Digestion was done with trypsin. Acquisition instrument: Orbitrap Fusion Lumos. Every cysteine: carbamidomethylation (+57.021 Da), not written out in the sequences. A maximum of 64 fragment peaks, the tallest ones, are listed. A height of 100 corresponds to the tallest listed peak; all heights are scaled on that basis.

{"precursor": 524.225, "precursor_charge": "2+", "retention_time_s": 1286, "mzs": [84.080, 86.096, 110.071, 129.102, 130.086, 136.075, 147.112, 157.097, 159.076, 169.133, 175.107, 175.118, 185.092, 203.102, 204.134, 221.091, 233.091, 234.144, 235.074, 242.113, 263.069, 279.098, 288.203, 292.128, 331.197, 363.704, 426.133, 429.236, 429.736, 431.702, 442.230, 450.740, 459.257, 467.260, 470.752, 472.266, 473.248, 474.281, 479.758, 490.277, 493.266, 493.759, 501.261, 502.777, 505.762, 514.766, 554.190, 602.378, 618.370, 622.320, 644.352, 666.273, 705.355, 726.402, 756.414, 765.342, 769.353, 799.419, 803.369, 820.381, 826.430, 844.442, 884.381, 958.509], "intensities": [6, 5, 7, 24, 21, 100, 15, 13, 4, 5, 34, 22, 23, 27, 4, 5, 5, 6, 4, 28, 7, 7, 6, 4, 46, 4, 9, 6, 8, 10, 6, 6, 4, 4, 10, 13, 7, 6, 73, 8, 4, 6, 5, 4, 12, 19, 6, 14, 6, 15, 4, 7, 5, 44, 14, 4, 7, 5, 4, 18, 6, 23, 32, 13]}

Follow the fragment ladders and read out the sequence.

The uncharged mass of the precursor at m/z 524.225 (2+) is 1046.435 Da.

The y ladder begins at 19.018 (water plus a proton) and is read from the C-terminus:
y1 147.112: +128.094 = K
y2 234.144: +87.032 = S
y3 331.197: +97.053 = P
y4 459.257: +128.060 = Q
y5 622.320: +163.063 = Y
y6 769.353: +147.033 = M(+15.99)
y7 884.381: +115.028 = D
Delta (MH+ - last y): 163.06 = Y

b ladder from the N-terminus, baseline proton = 1.007:
b2 279.098: +278.091 = possibly D + Y, or F + M, or M + M(+15.99)
b3 426.133: +147.035 = M(+15.99)

The matched peptide is YDM[Oxidation]YQPSK, calculated mass 1046.438 Da.

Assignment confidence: confident
Peaks accounted for: 84.080: immonium K-NH3, 129.102: y1-H2O, 130.086: y1-NH3, 136.075: immonium Y, 147.112: y1, 234.144: y2, 279.098: b2, 331.197: y3, 426.133: b3, 442.230: y4-NH3, 459.257: y4, 554.190: internal DM[Oxidation]YQ, 622.320: y5, 705.355: y6-CH4SO, 769.353: y6, 820.381: y7-CH4SO, 884.381: y7